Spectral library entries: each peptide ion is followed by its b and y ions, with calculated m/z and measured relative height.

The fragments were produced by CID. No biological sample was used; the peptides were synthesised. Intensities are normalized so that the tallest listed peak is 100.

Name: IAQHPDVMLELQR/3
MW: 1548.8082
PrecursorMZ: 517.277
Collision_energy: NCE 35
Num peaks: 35
175.119 8 y1
185.128 22 b2
208.634 1 y3^2
273.156 7 y4^2
274.153 4 b5^2
303.178 27 y2
313.187 3 b3
329.698 27 y5^2
331.666 8 b6^2
381.201 14 b7^2
395.218 26 y6^2
416.262 60 y3
446.721 69 b8^2
450.246 21 b4
502.266 26 y8^2
503.263 75 b9^2
545.304 100 y4
547.299 9 b5
550.792 31 y9^2
567.784 50 b10^2
624.326 21 b11^2
658.388 73 y5
662.326 6 b6
683.351 45 y11^2
688.356 14 b12^2
718.869 34 y12^2
761.394 35 b7
789.429 9 y6
888.497 5 y7
892.435 62 b8
1005.519 11 b9
1100.577 1 y9
1134.561 5 b10
1237.636 1 y10
1247.645 1 b11

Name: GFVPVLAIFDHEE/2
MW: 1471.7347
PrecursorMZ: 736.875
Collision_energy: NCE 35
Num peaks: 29
205.097 1 b2
277.103 1 y2
304.166 11 b3
395.174 1 y6^2
401.218 1 b4
414.162 2 y3
487.235 1 y8^2
500.287 3 b5
529.189 5 y4
536.769 1 y9^2
585.295 100 y10^2
598.827 1 b11^2
613.371 10 b6
634.830 20 y11^2
663.348 3 b12^2
676.257 18 y5
684.408 8 b7
708.364 1 y12^2
789.341 13 y6
797.492 13 b8
860.378 15 y7
944.560 4 b9
973.463 10 y8
1059.587 2 b10
1072.531 2 y9
1169.584 80 y10
1196.646 1 b11
1268.652 2 y11
1325.689 1 b12

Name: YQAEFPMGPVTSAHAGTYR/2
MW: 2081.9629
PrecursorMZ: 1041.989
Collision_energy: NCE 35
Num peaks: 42
292.129 1 b2
338.182 1 y2
363.166 2 b3
439.230 2 y3
482.236 1 y9^2
492.209 3 b4
496.251 5 y4
567.289 8 y5
580.296 1 y11^2
608.807 3 y12^2
639.277 6 b5
704.347 11 y6
722.854 25 y14^2
736.330 2 b6
758.848 5 b14^2
775.385 5 y7
794.367 1 b15^2
796.388 32 y15^2
862.417 12 y8
867.371 5 b7
873.401 1 b17^2
896.428 24 y17^2
924.392 6 b8
960.457 3 y18^2
963.464 11 y9
1021.445 2 b9
1062.533 1 y10
1120.513 11 b10
1159.585 25 y11
1216.607 25 y12
1221.561 3 b11
1308.593 1 b12
1347.647 9 y13
1379.630 3 b13
1444.700 100 y14
1516.689 6 b14
1587.726 7 b15
1591.769 11 y15
1644.748 1 b16
1720.811 3 y16
1791.848 4 y17
1908.859 3 b18

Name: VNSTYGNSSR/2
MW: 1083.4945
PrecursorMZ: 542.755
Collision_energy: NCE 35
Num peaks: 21
175.119 11 y1
214.119 16 b2
262.151 7 y2
301.151 8 b3
342.159 5 y6^2
349.183 11 y3
392.683 4 y7^2
402.198 7 b4
436.199 7 y8^2
463.226 13 y4
493.220 17 y9^2
520.247 100 y5
565.262 13 b5
622.283 3 b6
683.311 51 y6
736.326 5 b7
784.358 44 y7
823.358 3 b8
871.390 41 y8
910.390 7 b9
985.433 2 y9

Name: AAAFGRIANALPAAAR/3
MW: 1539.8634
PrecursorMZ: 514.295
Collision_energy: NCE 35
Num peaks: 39
159.100 1 y3^2
175.119 1 y1
214.119 1 b3
243.145 15 y5^2
246.156 1 y2
299.687 2 y6^2
317.193 2 y3
335.206 1 y7^2
344.200 1 b7^2
361.187 2 b4
379.719 3 b8^2
388.230 3 y4
392.227 1 y8^2
418.208 1 b5
436.741 5 b9^2
472.259 44 b10^2
484.288 1 y10^2
485.283 100 y5
528.801 39 b11^2
562.338 1 y11^2
574.310 1 b6
577.327 1 b12^2
590.849 14 y12^2
598.367 3 y6
612.846 1 b13^2
648.365 2 b14^2
664.383 8 y13^2
669.404 1 y7
683.883 1 b15^2
687.394 1 b7
699.902 23 y14^2
735.420 1 y15^2
758.431 2 b8
783.447 2 y8
854.484 1 y9
872.474 1 b9
943.511 10 b10
967.568 1 y10
1056.595 6 b11